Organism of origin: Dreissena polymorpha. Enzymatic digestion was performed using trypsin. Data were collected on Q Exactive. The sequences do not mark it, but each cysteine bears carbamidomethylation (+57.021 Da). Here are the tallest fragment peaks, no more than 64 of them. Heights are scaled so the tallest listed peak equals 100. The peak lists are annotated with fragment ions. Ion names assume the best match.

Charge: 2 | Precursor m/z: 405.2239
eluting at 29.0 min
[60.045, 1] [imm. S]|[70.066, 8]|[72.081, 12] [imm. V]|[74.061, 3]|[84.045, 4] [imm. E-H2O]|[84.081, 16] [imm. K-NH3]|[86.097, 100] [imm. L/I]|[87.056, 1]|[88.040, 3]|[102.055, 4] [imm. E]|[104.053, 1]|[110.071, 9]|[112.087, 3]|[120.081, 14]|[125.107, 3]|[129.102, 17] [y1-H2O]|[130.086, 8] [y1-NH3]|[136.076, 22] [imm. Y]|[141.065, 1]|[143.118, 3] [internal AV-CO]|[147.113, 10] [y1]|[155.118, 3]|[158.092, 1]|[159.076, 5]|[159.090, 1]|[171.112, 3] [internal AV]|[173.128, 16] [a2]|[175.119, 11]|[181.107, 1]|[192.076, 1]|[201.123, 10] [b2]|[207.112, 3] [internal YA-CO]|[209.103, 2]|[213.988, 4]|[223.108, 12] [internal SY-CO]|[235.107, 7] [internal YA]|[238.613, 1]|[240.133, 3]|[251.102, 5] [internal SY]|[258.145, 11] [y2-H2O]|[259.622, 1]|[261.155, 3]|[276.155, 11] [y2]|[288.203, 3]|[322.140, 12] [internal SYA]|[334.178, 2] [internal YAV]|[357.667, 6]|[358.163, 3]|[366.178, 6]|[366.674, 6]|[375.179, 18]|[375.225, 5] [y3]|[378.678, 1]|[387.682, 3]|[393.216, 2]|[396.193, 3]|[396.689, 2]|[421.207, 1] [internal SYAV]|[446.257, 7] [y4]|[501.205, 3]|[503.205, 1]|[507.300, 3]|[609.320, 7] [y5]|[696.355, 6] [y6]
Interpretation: LSYAVEK
Match probability: 0.99
Mods: none; Calculated mass: 808.4331 Da; Share of listed intensity explained: 69%; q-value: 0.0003; From protein: Valine--tRNA ligase (DPMN_092184, A0A9D4R1F4); Position in protein: 786-792; Measured neutral mass: 808.433 Da